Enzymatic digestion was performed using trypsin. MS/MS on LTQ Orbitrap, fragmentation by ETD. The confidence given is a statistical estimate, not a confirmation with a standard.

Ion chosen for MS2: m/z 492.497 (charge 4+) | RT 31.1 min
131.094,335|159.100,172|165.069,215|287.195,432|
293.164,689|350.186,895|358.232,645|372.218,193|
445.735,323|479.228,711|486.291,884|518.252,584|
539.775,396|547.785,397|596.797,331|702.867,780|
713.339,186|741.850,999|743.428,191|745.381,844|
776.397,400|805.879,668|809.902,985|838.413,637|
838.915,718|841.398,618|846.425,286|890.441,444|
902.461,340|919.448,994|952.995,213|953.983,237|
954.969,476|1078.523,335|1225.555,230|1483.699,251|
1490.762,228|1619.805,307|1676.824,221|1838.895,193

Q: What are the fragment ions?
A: 131.094 z1 +K, 287.195 z2 +R, 358.232 z3 +A, 486.291 z4 +Q, 743.428 z7 +SIG, 372.218 z7++, 445.735 z8++ +M(+15.99), 539.775 z10++ +ST, 596.797 z11++ +N, 745.381 z14++ +TPV, 809.902 z15++ +E, 838.413 z16++ +G, 902.461 z17++ +K, 165.069 c1 +M(+15.99), 293.164 c2 +K, 350.186 c3 +G, 479.228 c4 +E, 776.397 c7 +TPV, 890.441 c8 +N, 1078.523 c10 +ST, 1225.555 c11 +M(+15.99), 713.339 c13++ +SI, 741.850 c14++ +G, 805.879 c15++ +Q, 841.398 c16++ +A, 919.448 c17++ +R, 1490.762 z14+H, 1619.805 z15+H, 1676.824 z16+H, 838.915 z16++ isotope

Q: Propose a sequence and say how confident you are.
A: M(+15.99)KGETPVNSTM(+15.99)SIGQARK (very high, 99%)

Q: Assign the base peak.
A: The ion c14++ gives the peak at m/z 741.850; it corresponds to the first 14 residues (MKGETPVNSTMSIG), charge 2+.

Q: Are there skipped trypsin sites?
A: 2 (after K2 and R17).